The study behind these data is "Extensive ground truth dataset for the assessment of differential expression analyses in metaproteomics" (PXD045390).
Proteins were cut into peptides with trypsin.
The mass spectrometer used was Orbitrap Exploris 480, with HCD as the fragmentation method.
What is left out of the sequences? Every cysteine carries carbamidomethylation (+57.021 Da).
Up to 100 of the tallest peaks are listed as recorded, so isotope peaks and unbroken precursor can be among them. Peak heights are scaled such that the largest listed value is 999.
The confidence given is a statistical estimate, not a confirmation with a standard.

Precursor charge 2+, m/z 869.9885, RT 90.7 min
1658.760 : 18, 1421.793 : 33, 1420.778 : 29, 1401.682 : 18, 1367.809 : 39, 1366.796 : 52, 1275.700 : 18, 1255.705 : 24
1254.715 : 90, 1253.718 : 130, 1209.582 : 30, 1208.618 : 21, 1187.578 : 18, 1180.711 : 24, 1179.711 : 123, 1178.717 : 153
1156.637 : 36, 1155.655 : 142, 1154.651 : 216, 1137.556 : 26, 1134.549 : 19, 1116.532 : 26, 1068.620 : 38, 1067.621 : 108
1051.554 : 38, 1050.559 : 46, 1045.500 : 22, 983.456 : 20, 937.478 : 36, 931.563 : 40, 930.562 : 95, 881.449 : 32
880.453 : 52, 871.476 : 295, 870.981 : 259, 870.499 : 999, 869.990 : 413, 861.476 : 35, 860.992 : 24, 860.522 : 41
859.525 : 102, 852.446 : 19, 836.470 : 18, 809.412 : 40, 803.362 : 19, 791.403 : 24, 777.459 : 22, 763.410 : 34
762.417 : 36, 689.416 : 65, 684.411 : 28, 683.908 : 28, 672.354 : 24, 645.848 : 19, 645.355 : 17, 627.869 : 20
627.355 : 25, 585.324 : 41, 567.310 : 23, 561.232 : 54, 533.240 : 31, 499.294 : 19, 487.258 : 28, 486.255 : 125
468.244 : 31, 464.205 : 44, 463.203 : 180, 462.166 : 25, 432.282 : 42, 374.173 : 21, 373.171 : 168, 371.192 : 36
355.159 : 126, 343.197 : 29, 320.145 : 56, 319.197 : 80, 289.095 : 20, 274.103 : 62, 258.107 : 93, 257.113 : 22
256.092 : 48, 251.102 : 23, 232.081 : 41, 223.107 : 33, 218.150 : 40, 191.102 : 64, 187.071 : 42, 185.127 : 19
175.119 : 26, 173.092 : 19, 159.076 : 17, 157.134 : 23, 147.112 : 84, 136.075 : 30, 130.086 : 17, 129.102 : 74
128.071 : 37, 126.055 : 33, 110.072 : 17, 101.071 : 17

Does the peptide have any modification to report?
No modification to report.

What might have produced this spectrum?
DASVIVSHAGIGTVLTAK
Certainty: 99%
Alternative assignments: none

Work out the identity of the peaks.
parent^2+: 869.990
y12: 1154.651
b4: 373.171
y12 M+1: 1155.655
y13: 1253.718
b4-H2O: 355.159
b5: 486.255
y11: 1067.621
y9: 859.525
y10: 930.562
y13 M+1: 1254.715
y1: 147.112
y3: 319.197
y1-H2O: 129.102
y7: 689.416
b3: 274.103
b9: 880.453
y14: 1366.796
b3-H2O: 256.092
b11: 1050.559
y4: 432.282
b2: 187.071
b6: 585.324
y9 M+1: 860.522
y10 M+1: 931.563
y2: 218.150
b8: 809.412
y14 M+1: 1367.809
b11 M+1: 1051.554
y11 M+1: 1068.620
b10: 937.478
parent-NH3^2+: 861.476
b15 M+1: 1421.793
b9 M+1: 881.449
b5-H2O: 468.244
b15: 1420.778
y14^2+: 683.908
b5 M+1: 487.258
y14^2+ M+1: 684.411
y13^2+: 627.355
b8-H2O: 791.403
parent-H2O^2+: 860.992
b7: 672.354
b6-H2O: 567.310
b13: 1208.618
b4 M+1: 374.173
int(TA): 173.092
y1-NH3: 130.086
imm(H): 110.072
a2: 159.076

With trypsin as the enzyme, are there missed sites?
Count: 0.

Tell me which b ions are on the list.
b2, b3, b4, b5, b6, b7, b8, b9, b10, b11, b13 and b15.

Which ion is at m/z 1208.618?
Assignment for m/z 1208.618: b13, i.e. the first 13 residues (DASVIVSHAGIGT), charge 1+.